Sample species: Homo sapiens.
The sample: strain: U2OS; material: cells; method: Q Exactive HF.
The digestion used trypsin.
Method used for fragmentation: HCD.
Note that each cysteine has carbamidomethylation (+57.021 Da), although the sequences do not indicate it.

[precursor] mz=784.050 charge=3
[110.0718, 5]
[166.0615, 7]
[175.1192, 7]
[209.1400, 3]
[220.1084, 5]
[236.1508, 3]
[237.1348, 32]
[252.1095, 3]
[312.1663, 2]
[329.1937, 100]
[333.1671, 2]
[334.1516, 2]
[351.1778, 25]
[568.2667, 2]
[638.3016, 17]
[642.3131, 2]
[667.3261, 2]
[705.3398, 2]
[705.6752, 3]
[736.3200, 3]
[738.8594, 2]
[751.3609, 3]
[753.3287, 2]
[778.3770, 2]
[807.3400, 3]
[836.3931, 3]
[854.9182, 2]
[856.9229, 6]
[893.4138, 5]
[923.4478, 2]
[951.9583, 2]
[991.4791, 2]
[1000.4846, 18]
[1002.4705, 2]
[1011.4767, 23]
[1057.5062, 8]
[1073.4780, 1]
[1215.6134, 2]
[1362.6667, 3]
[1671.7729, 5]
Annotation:
y(1): 175.1192
y(3): 329.1937
y(6): 638.3016
y(7): 753.3287
y(10) 2+: 568.2667
y(15) 2+: 854.9182
y(16) 2+: 923.4478
y(17) 2+: 951.9583
y(18) 2+: 1000.4846
y(18) 3+: 667.3261
y(19) 2+: 1057.5062
y(19) 3+: 705.3398
b(2): 237.1348
b(3): 351.1778
b(6): 642.3131
b(11): 1215.6134
b(15) 2+: 856.9229
b(18) 2+: 1011.4767
y(3)-NH3: 312.1663
y(18)-H2O 2+: 991.4791
b(3)-H2O: 333.1671
b(3)-NH3: 334.1516
b(18)-H2O 2+: 1002.4705
a(2): 209.1400
precursor-NH3 3+: 778.3770
int HN: 252.1095
imm H: 110.0718
y(19) 3+ 13C: 705.6752
ID: VHNPGHSHVHLPERN[+0.9840]GHDPGR, probability 99%
Modified residues: deamidation on N15; Formula: C99H148N38O30; Share of listed intensity explained: 87%; Bonds covered: 10 of 20; Measured neutral mass: 2349.128 Da; Order taken from the database: V1-H2, S7-L11, P12-R14, G16-D18, P19-G20